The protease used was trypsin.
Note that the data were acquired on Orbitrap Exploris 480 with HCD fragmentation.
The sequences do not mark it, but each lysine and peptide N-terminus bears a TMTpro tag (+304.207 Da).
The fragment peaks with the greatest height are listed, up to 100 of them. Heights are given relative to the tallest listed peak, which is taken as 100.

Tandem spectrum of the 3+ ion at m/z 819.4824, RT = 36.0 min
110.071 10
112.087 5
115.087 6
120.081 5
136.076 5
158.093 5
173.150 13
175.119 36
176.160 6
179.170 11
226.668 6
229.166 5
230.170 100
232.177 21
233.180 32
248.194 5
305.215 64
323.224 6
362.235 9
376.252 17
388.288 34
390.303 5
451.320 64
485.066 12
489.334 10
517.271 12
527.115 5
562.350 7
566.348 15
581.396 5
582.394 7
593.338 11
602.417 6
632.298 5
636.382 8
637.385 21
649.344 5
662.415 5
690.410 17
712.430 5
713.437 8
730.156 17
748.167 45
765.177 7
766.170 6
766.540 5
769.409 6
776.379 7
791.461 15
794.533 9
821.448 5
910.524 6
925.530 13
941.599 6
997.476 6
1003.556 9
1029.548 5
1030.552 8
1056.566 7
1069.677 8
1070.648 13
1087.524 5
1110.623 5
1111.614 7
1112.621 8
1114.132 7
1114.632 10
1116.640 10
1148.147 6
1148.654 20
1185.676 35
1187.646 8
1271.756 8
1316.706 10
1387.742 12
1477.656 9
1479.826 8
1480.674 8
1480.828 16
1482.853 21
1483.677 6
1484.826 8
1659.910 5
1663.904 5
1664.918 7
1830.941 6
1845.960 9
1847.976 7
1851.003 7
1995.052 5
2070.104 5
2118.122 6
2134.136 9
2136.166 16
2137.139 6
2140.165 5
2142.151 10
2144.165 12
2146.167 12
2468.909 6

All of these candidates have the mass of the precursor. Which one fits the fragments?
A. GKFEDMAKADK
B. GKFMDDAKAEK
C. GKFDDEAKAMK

GKFEDMAKADK, candidate A.

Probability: 99%
Identified fragments: [(120.08, "immonium F"), (305.22, "whole tag"), (362.24, "b1"), (451.32, "y1"), (562.35, "y5-NH3 2+"), (566.35, "y2"), (593.34, "b5 2+"), (636.38, "y6 2+"), (637.39, "y3"), (690.41, "internal AKAD"), (766.54, "a2"), (794.53, "b2"), (910.52, "b8 2+"), (941.60, "b3"), (1003.56, "b10 2+"), (1069.68, "y4"), (1070.65, "b4"), (1185.68, "b5"), (1271.76, "y6"), (1316.71, "b6"), (1387.74, "b7")]